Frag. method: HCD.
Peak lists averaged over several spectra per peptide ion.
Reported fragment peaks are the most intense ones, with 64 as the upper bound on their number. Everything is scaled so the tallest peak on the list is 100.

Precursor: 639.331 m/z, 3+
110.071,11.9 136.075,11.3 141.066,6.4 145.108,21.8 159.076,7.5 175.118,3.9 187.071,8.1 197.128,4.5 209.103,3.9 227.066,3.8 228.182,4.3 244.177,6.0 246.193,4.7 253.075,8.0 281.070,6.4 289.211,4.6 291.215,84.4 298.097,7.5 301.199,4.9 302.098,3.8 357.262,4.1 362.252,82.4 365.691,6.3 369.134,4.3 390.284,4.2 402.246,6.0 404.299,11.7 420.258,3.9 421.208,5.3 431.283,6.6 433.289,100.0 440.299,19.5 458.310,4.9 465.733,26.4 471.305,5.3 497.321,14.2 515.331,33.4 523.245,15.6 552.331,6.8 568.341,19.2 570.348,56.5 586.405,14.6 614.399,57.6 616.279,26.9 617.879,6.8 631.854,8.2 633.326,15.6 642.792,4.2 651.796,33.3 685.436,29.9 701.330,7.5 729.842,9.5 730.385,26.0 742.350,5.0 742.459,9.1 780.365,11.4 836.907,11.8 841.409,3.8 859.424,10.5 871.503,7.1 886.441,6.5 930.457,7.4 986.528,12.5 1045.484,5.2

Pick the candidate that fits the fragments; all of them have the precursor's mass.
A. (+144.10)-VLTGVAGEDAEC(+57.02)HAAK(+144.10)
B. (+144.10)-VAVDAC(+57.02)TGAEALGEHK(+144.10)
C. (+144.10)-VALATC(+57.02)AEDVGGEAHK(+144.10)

Answer: A
Matching b and y ions: 27 for A, 3 for B and 3 for C.

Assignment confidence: 99%
Peak assignments:
291.215,y1
362.252,y2
433.289,y3
570.348,y4
730.385,y5
365.691,y5(2+)
859.424,y6
930.457,y7
465.733,y7(2+)
1045.484,y8
523.245,y8(2+)
616.279,y10(2+)
651.796,y11(2+)
701.330,y12(2+)
729.842,y13(2+)
780.365,y14(2+)
836.907,y15(2+)
244.177,b1
357.262,b2
458.310,b3
515.331,b4
614.399,b5
685.436,b6
742.459,b7
871.503,b8
986.528,b9
742.350,b13(2+)
552.331,y4-H2O
841.409,y6-H2O
421.208,y6-H2O(2+)
642.792,y11-H2O(2+)
440.299,b3-H2O
497.321,b4-H2O
586.405,a5
633.326,precursor-H2O(3+)
141.066,internal TG-H2O
159.076,internal TG
187.071,internal GE
209.103,internal HA
298.097,internal C(+57.02)H
302.098,internal GED
369.134,internal C(+57.02)HA
110.071,immonium H
145.108,whole tag